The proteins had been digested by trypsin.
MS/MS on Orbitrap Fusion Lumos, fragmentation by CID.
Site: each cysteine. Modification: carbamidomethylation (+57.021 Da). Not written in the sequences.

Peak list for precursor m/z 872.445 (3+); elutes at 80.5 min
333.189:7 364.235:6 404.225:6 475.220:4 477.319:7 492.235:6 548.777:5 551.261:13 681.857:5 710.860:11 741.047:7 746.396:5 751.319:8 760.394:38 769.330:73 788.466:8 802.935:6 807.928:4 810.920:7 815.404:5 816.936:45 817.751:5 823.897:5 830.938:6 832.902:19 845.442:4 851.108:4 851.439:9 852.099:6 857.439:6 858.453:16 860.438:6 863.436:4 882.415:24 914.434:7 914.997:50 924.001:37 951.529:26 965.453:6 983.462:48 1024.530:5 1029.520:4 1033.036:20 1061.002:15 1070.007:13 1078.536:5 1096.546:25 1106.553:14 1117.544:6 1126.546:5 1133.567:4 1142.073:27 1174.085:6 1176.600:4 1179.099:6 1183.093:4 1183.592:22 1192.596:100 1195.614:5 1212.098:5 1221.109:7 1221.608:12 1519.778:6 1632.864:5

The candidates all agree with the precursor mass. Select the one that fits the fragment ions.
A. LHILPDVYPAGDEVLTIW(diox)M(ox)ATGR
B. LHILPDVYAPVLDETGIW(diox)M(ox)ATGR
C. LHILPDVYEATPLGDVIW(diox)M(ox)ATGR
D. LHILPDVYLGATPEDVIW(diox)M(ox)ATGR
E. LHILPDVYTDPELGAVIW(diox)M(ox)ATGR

A, peptide LHILPDVYPAGDEVLTIW(diox)M(ox)ATGR. b and y ions with a match: 30 for A, 20 for B, 20 for C, 20 for D and 20 for E.

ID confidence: fairly high, 90%
Assigned peaks: b21++ (1192.60), y6+ (769.33), b17-H2O++ (915.00), y8+ (983.46), b15++ (816.94), b14++ (760.39), b17++ (924.00), b20++ (1142.07), b8+ (951.53), y9+ (1096.55), y7+ (882.42), b21-H2O++ (1183.59), b18++ (1033.04), y15++ (832.90), b16-H2O++ (858.45), y19-H2O++ (1061.00), b19++ (1106.55), y5+ (551.26), y19++ (1070.01), b22++ iso1 (1221.61), b13++ (710.86), precursor-CH4SO+++ iso1 (851.44), y6-H2O+ (751.32), b7+ (788.47), b22++ (1221.11), y3+ (333.19), y16++ (914.43), b4+ (477.32), y8++ (492.24), y8-H2O+ (965.45), y20-H2O++ (1117.54), b14+ (1519.78), y21-H2O++ (1174.09), y4+ (404.23), b3+ (364.24), y9++ (548.78), b15+ (1632.86), y9-H2O+ (1078.54), y10+ (1195.61), b22-H2O++ (1212.10), y15-H2O++ (823.90), y20++ (1126.55), precursor-CH4SO+++ (851.11), b15-H2O++ (807.93), internal PDVY (475.22), y21++ (1183.09)